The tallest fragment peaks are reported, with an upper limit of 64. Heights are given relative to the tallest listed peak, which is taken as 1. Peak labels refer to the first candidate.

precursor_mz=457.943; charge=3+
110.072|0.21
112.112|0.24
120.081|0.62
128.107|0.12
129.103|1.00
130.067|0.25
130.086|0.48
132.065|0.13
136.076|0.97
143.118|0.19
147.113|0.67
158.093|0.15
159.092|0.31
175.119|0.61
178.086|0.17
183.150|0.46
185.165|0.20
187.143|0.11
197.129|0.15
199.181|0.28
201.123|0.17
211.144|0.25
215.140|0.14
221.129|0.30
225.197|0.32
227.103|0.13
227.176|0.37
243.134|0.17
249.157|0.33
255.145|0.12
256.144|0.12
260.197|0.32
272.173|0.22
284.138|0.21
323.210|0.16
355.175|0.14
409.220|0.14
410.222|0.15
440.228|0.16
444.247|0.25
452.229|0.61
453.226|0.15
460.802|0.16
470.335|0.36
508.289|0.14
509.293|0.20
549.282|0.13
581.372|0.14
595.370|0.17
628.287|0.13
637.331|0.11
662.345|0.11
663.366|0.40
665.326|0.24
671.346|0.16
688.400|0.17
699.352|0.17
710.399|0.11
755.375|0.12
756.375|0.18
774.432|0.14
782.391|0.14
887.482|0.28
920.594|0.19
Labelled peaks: y1+ +K = 147.11, y2+ +L = 260.20, y3++ +I = 187.14, y4+ +P = 470.34, y8+ = 920.59, y8++ = 460.80, b4+ = 452.23, b5+ +P = 549.28, b7+ +PK = 774.43, y1-H2O+ = 129.10, y1-NH3+ = 130.09, y5-NH3+ = 581.37, PPK internal = 323.21, PWA internal = 355.18, imm(W) = 159.09
What it could be:
1. PPWAPPKQPILK (99%)
Bonds covered: 7 of 11
Protein match: Large ribosomal subunit protein mL45 (MRPL45, Q9BRJ2)
Observed mass: 1370.807 Da
Termini: one end was not made by the enzyme
Order not fixed by the main ion series: P1-A4, P6-K7

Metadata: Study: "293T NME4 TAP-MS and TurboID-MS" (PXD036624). Organism(s): Homo sapiens. Sample details: strain: HEK293T; material: cells; treatment: bait: NME4. Enzymatic digestion was performed using trypsin. Instrument: Q Exactive HF; fragmentation: HCD.